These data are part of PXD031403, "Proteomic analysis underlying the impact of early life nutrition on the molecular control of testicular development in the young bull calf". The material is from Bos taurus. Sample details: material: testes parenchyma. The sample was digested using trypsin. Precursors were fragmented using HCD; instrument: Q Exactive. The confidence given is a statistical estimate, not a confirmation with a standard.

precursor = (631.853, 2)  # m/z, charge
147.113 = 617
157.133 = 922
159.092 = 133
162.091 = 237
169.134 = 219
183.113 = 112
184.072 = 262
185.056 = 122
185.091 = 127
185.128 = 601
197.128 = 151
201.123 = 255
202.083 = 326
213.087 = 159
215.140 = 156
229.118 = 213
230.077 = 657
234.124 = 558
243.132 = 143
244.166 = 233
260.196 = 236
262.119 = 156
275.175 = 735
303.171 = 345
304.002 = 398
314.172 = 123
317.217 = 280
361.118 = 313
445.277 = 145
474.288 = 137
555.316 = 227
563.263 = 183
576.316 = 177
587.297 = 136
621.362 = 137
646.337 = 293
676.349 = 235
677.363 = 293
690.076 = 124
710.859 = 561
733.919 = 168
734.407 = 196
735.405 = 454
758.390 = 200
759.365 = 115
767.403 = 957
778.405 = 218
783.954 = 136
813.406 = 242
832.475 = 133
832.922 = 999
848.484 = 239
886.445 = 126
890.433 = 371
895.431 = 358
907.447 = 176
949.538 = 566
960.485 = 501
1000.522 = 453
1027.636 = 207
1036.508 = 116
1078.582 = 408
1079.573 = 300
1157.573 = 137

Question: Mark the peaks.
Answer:
y1: 147.113
a2: 157.133
b2: 185.128
y2: 260.196
b3: 314.172
y4: 474.288
y5: 621.362
y6: 735.405
y7: 848.484
y8: 949.538
y9: 1078.582

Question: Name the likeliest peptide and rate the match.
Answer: ALETLNFDVIK (prob. 0.99)
Probable co-eluting peptide: NDMLERVEETTMQGLK [z=3] - b2 230.077, y3 317.217, b3 361.118, y4 445.277, y5 576.316, y6 677.363